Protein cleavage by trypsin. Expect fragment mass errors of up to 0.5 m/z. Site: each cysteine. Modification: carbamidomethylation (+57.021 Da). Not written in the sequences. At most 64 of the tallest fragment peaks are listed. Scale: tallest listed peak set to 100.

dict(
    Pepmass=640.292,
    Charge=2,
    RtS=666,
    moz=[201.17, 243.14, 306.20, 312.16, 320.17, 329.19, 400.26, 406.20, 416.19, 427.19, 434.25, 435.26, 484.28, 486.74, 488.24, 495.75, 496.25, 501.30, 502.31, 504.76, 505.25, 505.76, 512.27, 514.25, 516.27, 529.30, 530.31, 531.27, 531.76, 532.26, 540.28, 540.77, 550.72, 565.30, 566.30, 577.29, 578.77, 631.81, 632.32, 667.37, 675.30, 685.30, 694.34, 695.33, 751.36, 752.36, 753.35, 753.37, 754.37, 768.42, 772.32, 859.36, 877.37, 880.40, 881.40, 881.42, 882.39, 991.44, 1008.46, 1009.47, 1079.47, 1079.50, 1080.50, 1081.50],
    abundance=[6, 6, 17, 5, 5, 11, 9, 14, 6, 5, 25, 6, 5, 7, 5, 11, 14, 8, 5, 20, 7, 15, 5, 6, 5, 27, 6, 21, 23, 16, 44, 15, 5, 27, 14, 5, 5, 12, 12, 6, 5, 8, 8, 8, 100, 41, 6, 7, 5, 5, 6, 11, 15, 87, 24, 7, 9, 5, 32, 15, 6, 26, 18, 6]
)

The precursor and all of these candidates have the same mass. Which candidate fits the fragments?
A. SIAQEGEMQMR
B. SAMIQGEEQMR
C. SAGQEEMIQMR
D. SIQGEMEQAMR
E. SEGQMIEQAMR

The peptide is SIAQEGEMQMR (A). Count the b and y ions that match: 13 for A, 5 for B, 3 for C, 6 for D and 3 for E.

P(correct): 99%
Matched peaks: 306.20 is y2; 434.25 is y3; 565.30 is y4; 694.34 is y5; 751.36 is y6; 880.40 is y7; 1008.46 is y8; 504.76 is y8^2; 1079.50 is y9; 540.28 is y9^2; 201.17 is b2; 400.26 is b4; 529.30 is b5; 416.19 is y3-18; 991.44 is y8-17; 495.75 is y8-18^2; 531.27 is y9-18^2; 512.27 is b5-17; 501.30 is a5; 435.26 is y3 iso1; 530.31 is b5 iso1; 566.30 is y4 iso1; 752.36 is y6 iso1; 881.40 is y7 iso1; 1009.47 is y8 iso1; 1080.50 is y9 iso1